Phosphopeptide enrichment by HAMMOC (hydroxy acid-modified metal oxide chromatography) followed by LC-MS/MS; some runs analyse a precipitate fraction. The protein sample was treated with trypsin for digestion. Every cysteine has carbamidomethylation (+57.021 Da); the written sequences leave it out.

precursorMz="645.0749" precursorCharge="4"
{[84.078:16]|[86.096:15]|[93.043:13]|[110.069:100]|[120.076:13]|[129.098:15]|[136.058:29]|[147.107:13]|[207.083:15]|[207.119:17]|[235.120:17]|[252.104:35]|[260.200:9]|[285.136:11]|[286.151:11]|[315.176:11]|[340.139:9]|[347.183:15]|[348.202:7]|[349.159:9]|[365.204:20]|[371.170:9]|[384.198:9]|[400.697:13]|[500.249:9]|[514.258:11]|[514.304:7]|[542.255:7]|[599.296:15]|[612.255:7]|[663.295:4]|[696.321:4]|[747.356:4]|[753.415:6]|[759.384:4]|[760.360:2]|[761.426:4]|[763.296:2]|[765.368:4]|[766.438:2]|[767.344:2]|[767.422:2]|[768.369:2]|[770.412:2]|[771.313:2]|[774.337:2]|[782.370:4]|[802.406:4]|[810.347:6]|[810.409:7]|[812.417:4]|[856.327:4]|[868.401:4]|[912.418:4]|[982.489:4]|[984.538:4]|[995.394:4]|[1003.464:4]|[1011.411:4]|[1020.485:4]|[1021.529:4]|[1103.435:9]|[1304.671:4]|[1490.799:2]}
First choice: HNLPHNSLNFVFHGGSGSSAQEIK (fairly confident)
Modifications: none; Chemical formula: C113H169N35O35; Error: +7.2 ppm; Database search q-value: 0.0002; Order not shown by the fragments: H1-N2, P4-H5, N6-S7, L8-N9, F10-V11, F12-H13, G14-E22
Fragment matches: 86.096 -> immonium L/I, 110.069 -> immonium H, 147.107 -> y(1), 235.120 -> internal-PH, 252.104 -> b(2), 260.200 -> y(2), 285.136 -> internal-FH, 286.151 -> y(5)-NH3++, 347.183 -> b(3)-H2O, 348.202 -> internal-LPH, 349.159 -> internal-PHN, 365.204 -> b(3), 384.198 -> internal-VFH, 400.697 -> b(7)++, 514.258 -> b(9)++, 599.296 -> b(5), 696.321 -> b(6)-NH3, 767.344 -> y(15)-NH3++, 770.412 -> b(13)-H2O++, 782.370 -> b(7)-H2O, 802.406 -> y(8)-NH3, 1003.464 -> y(11)-NH3, 1020.485 -> y(11), 1304.671 -> y(13)